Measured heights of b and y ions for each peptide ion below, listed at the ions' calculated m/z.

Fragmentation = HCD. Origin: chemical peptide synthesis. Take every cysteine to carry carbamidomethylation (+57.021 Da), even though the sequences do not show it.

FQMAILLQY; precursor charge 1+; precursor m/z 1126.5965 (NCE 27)
> 276.134 452 = b2
> 310.140 277 = y2
> 407.175 367 = b3
> 423.224 82 = y3
> 478.212 725 = b4
> 536.308 71 = y4
> 591.296 1000 = b5
> 704.380 958 = b6
> 817.464 409 = b7
> 945.523 261 = b8

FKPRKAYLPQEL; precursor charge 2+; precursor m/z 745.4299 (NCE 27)
> 132.102 24 = y1
> 261.145 22 = y2
> 276.171 146 = b2
> 389.203 33 = y3
> 486.256 891 = y4
> 502.806 38 = b8 2+
> 529.325 21 = b4
> 551.332 98 = b9 2+
> 599.340 123 = y5
> 607.848 203 = y10 2+
> 615.361 365 = b10 2+
> 657.419 36 = b5
> 671.896 65 = y11 2+
> 679.883 668 = b11 2+
> 728.457 67 = b6
> 762.403 10 = y6
> 891.520 138 = b7
> 1004.604 1000 = b8
> 1101.657 19 = b9
> 1214.689 276 = y10
> 1229.715 71 = b10

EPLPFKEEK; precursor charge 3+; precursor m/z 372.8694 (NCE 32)
> 147.113 772 = y1
> 267.150 22 = y4 2+
> 276.155 194 = y2
> 340.684 110 = y5 2+
> 389.211 1000 = y6 2+
> 405.198 328 = y3
> 445.753 41 = y7 2+
> 533.293 481 = y4
> 680.361 749 = y5
> 777.414 192 = y6